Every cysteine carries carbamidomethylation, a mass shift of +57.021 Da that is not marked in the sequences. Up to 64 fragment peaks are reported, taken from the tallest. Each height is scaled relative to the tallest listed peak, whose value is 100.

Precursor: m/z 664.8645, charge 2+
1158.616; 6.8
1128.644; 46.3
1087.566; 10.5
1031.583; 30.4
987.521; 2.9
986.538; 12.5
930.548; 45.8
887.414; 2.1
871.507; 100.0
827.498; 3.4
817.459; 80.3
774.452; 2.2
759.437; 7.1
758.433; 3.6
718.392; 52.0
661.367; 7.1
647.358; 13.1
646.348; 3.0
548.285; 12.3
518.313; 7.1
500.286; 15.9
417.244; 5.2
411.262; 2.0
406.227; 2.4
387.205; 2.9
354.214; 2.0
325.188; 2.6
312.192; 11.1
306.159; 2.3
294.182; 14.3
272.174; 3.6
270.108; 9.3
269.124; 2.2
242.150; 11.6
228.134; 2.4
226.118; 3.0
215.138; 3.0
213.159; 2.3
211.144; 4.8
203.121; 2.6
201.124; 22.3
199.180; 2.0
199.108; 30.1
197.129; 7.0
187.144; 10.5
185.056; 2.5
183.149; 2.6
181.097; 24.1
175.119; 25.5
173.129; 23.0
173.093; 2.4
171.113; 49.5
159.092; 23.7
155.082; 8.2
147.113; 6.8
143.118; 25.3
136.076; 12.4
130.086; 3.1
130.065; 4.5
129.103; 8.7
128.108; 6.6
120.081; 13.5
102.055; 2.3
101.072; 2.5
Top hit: GLATDPLIMLER [0.99]
Modifications: none
Matched intensity: 30%
Cleavages seen: 9 of 11
Order not shown by the fragments: G1-L2, L10-E11
Labelled peaks: y7+ 871.507; b2+ 171.113; y1+ 175.119; a2+ 143.118; y8+ 986.538; y4+ 548.285; b3+ 242.150; y5+ 661.367; y10+ 1158.616; y3+ 417.244; b4-H2O+ 325.188; imm(E) 102.055; y6+ 774.452

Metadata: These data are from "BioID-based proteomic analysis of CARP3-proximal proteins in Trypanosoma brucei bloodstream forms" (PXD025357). Sample source (organism): Trypanosoma brucei. The sample: material: cells; time: bloodstream form. Enzymatic digestion was performed using trypsin. Recorded on Q Exactive. Note that fragments of known charge are reported as if singly charged.